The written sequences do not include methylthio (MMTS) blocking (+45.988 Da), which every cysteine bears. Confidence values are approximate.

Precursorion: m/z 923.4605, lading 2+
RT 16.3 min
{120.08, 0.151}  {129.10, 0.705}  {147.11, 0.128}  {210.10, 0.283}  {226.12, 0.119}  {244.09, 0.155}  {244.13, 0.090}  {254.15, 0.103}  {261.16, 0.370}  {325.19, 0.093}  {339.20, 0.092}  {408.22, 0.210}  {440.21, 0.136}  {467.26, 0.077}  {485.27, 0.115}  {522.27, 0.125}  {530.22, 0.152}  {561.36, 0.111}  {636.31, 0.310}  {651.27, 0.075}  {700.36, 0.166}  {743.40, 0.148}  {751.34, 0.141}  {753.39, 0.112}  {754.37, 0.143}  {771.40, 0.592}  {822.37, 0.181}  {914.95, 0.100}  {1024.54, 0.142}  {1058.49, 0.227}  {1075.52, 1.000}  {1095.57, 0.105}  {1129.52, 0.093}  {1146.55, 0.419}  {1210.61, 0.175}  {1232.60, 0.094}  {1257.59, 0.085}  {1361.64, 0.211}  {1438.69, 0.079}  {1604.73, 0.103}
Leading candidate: KLNESQAPK(+27.99)ADNNFNK
Estimated confidence: 90%
Calculated mass: 1844.9017 Da
Precursor mass error: +2.6 ppm
Explained intensity: 89%
Bond coverage: 11 of 15
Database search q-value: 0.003
Protein match: Immunoglobulin G-binding protein A (spa, P38507)
Position in protein: 145-160
Stretches of unproven order: K1-L2, N3-E4, S5-Q6, P8-K9
Labelled peaks: 120.08 is Imm-F, 129.10 is y1-H2O, 147.11 is y1, 244.09 is internal-NE, 244.13 is y2-NH3, 254.15 is internal-PK(+27.99), 261.16 is y2, 325.19 is internal-APK(+27.99), 339.20 is b3-NH3, 408.22 is y3, 440.21 is internal-PK(+27.99)AD, 467.26 is b4-H2O, 485.27 is b4, 522.27 is y4, 636.31 is y5, 700.36 is b6, 743.40 is a7, 751.34 is y6, 753.39 is b7-H2O, 754.37 is b7-NH3, 771.40 is b7, 822.37 is y7, 914.95 is prec-NH3²⁺, 1024.54 is b9, 1058.49 is y9-NH3, 1075.52 is y9, 1095.57 is b10, 1129.52 is y10-NH3, 1146.55 is y10, 1210.61 is b11, 1257.59 is y11-NH3, 1361.64 is y12, 1438.69 is b13, 1604.73 is y14

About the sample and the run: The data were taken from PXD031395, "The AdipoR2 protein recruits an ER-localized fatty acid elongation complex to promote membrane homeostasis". Organisms in this study: Caenorhabditis elegans and Homo sapiens. Sample conditions: strain: HEK293; material: cells; extract: anti-HA immunoprecipitate; method: Q Exactive HF, HCD. Peptides were generated by digestion with trypsin. Acquired with HCD fragmentation.